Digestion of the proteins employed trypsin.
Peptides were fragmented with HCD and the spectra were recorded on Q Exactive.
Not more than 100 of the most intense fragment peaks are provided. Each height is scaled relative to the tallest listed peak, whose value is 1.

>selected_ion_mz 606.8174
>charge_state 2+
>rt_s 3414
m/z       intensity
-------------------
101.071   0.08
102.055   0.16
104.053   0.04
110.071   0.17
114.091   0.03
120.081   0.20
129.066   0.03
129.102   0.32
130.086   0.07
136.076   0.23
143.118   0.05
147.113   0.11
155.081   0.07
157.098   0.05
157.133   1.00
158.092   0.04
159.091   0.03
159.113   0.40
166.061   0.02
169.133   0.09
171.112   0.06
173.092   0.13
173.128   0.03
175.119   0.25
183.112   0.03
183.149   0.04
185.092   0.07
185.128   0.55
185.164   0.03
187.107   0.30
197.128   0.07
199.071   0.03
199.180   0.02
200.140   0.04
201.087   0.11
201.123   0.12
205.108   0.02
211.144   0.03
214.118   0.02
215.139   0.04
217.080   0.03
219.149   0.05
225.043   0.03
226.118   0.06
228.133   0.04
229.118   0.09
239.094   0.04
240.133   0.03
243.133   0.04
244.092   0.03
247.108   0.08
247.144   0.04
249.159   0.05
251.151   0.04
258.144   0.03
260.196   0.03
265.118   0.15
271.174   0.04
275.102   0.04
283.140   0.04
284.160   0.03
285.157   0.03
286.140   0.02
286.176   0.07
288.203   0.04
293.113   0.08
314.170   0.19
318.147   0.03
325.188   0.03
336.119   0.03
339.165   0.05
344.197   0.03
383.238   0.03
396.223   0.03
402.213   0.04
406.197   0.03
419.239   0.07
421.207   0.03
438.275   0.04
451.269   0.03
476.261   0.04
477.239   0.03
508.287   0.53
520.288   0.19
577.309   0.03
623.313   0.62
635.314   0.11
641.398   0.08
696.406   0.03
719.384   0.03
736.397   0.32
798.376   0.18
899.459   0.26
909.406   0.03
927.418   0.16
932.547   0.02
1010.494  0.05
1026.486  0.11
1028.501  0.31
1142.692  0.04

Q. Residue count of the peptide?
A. Peptide length = 10 residues.

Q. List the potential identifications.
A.
#1 AIEYLN[Deamidated]GYLR (very high, 99%)

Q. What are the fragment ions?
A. immonium E (102.06); immonium Y (136.08); a2 (157.13); y1-NH3 (158.09); y1 (175.12); b2 (185.13); LN[Deamidated]-CO internal (201.12); IE-CO internal (215.14); LN[Deamidated] internal (229.12); IE internal (243.13); EY-CO internal (265.12); y2-NH3 (271.17); EY-H2O internal (275.10); LN[Deamidated]G internal (286.14); a3 (286.18); y2 (288.20); EY internal (293.11); b3 (314.17); N[Deamidated]GY internal (336.12); IEY internal (406.20); y3 (451.27); y4 (508.29); y5 (623.31); y6 (736.40); y7 (899.46); y8-H2O (1010.49); y8 (1028.50)

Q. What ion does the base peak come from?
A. Ion: a2. m/z: 157.133. Corresponds to the first 2 residues (AI), charge 1+, minus CO.